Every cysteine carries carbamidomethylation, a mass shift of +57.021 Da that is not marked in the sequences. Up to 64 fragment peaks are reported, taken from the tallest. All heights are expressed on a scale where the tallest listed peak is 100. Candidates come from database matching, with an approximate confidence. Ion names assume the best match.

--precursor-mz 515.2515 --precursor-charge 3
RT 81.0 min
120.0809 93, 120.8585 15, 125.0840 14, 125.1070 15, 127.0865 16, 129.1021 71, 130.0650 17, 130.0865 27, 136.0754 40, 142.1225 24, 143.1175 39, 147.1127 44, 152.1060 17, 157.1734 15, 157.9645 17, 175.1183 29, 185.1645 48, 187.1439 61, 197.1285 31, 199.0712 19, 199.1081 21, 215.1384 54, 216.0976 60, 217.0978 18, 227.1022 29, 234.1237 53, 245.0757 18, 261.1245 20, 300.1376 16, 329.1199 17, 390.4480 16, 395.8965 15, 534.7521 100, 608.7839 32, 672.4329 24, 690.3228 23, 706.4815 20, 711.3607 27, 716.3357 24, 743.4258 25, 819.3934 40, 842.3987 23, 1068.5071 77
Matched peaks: 120.08 is F immonium; 129.10 is y1-18; 130.09 is y1-17; 136.08 is Y immonium; 147.11 is y1; 187.14 is a2; 197.13 is b2-18; 199.11 is internal-PE-28; 215.14 is b2; 216.10 is internal-TN; 227.10 is internal-PE; 534.75 is y8^2; 608.78 is b10-18^2; 690.32 is b11-18^2; 711.36 is y5; 842.40 is y6; 1068.51 is y8
Suggested sequence: LTNFPEMMNRYK
Assignment confidence: 90%
Competing matches: none
Modified residues: none
Calculated monoisotopic mass: 1542.7323 Da
Share of listed intensity explained: 58%
Bond coverage: 5 of 11
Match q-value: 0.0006
Protein match: COP9 signalosome complex subunit 2 (Cops2, P61202)
Position in protein: 82-93
Species: Mus musculus
Neutral mass: 1542.733 Da

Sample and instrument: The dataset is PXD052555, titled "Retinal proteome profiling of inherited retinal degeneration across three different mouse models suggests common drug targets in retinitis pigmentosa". The sample was sourced from Mus musculus. Sample details: material: retina; genotype: wild type; health: healthy; time: postnatal day 38; setting: dark rearing to postnatal day 28, then cyclic light rearing for 9 days; sex: male. Protein digestion was performed with trypsin. How were the spectra acquired? On Q Exactive, using HCD.